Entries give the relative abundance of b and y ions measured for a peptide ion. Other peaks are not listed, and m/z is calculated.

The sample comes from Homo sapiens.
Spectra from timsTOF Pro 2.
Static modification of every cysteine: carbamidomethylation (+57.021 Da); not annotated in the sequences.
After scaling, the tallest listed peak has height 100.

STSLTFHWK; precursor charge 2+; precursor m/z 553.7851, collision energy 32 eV
333.192	33	y(2)
470.251	100	y(3)
617.319	62	y(4)
718.367	42	y(5)
774.378	56	b(7)
831.451	81	y(6)
918.483	98	y(7)
1019.531	32	y(8)

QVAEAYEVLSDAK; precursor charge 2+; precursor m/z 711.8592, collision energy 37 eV
333.177	36	y(3)
420.209	52	y(4)
428.214	18	b(4)
533.293	10	y(5)
632.361	37	y(6)
761.404	100	y(7)
791.357	27	b(7)
924.467	17	y(8)
995.504	33	y(9)
1124.547	27	y(10)
1195.584	50	y(11)

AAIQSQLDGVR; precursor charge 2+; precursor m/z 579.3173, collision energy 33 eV
331.209	84	y(3)
384.224	35	b(4)
446.236	43	y(4)
559.320	35	y(5)
687.378	63	y(6)
774.410	100	y(7)
884.447	41	b(9)
902.469	89	y(8)
1015.553	43	y(9)

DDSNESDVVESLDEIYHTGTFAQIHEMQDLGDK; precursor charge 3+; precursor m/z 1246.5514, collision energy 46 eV
432.245	56	y(4)
547.272	57	y(5)
561.179	96	b(5)
593.282	29	y(10)^2+
763.238	88	b(7)
862.306	51	b(8)
895.923	32	y(16)^2+
961.375	21	b(9)
1045.984	85	y(18)^2+
1072.473	78	y(9)
1167.047	100	y(20)^2+
1389.140	63	y(24)^2+
1438.674	44	y(25)^2+

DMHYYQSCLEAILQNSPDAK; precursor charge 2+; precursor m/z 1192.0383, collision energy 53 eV
333.177	100	y(3)
384.134	49	b(3)
430.230	31	y(4)
517.262	44	y(5)
547.197	93	b(4)
631.305	37	y(6)
710.260	57	b(5)
759.363	87	y(7)
838.319	38	b(6)
872.447	46	y(8)
925.351	26	b(7)
985.531	38	y(9)
1085.381	30	b(8)
1185.611	38	y(11)
1298.695	26	y(12)
1327.508	31	b(10)